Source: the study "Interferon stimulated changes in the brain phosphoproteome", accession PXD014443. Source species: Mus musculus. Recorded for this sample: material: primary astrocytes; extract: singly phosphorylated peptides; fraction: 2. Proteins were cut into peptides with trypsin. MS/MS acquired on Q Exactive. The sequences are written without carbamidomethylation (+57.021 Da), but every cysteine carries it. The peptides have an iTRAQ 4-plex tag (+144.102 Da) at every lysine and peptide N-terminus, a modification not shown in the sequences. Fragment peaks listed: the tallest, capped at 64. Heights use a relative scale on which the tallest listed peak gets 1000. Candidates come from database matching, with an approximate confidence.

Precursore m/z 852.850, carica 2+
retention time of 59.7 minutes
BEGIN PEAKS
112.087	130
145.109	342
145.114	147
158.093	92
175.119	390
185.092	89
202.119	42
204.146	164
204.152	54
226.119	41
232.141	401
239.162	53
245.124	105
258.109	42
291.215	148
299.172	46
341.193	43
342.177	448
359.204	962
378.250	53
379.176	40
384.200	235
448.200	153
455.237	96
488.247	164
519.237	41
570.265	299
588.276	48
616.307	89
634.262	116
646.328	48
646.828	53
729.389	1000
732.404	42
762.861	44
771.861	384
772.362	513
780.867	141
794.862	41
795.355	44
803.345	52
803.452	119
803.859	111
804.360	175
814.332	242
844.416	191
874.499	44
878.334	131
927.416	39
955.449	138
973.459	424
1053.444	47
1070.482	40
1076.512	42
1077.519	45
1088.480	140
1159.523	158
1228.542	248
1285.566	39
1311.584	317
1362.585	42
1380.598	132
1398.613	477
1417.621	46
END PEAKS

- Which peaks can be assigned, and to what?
  - y1 +R, 175.12
- y3 +PS, 359.20
- y4 +E, 488.25
- y5 +Q, 616.31
- y6 +L, 729.39
- y7 +D, 844.42
- y8 +E, 973.46
- y9 +D, 1088.48
- y10 +A, 1159.52
- b1 +S, 232.14
- b2 +M(ox), 379.18
- y1-NH3, 158.09
- y2-NH3, 245.12
- y3-H2O, 341.19
- y3-NH3, 342.18
- y8-H2O, 955.45
- y9-H2O, 1070.48
- y11-H3PO4, 1228.54
- b3-H3PO4, 448.20
- b4-H3PO4, 519.24
- b5-H3PO4, 634.26
- b7-H3PO4, 878.33
- a1, 204.15
- p-H3PO4^2+, 803.86
- internal PS, 185.09
- internal QE, 258.11
- immonium R-NH3, 112.09
- tag ion, 145.11
- p-H3PO4^2+ isotope, 804.36

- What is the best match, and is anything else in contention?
  SM(ox)S(ph)ADEDLQEPSR
P(correct): 0.99

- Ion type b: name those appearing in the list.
  b1 and b2.

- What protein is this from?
  Negative elongation factor E (Nelfe, P19426), residues 113 to 125.

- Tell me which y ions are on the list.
  y1, y3, y4, y5, y6, y7, y8, y9 and y10.